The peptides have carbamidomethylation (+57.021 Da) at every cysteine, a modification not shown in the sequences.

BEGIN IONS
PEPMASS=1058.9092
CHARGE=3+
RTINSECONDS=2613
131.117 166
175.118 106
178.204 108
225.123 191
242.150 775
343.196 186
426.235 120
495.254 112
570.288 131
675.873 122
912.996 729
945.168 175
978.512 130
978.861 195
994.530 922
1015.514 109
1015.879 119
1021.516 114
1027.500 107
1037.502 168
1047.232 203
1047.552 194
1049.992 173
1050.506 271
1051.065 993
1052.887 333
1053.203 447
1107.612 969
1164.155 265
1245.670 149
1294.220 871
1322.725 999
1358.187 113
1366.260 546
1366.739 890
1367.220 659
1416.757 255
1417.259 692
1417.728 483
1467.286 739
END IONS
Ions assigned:
mz,ion
175.12,y1 +R
913.00,y16 2+
994.53,y17 2+ +Y
1051.07,y18 2+ +I
1107.61,y19 2+ +L
1164.16,y20 2+ +L
1245.67,y21 2+ +Y
1294.22,y22 2+ +P
1322.73,y23 2+ +G
1366.26,y24 2+ +S
1416.76,y25 2+ +T
1467.29,y26 2+ +T
242.15,b2 +LQ
343.20,b3 +T
225.12,b2-NH3
426.24,b4-H2O
570.29,b6-H2O
1052.89,precursor-H2O 3+
1417.26,y25 2+ isotope
Putative IDs:
1) LQTTSGPYLLIYPQLHLVRTPEGHGEVR, 90%
Chemical formula: C144H228N40O41 | Theoretical neutral mass: 3173.6986 Da | Error: +2.3 ppm | Explained intensity: 66% | Bond coverage: 12 of 27 | Precursor neutral mass: 3173.706 Da | Residues whose order the peaks leave open: L1-Q2, P13-V27

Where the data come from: Recorded for this sample: run type: standard. Peptide fragmentation: HCD. The peptides are synthetic standards.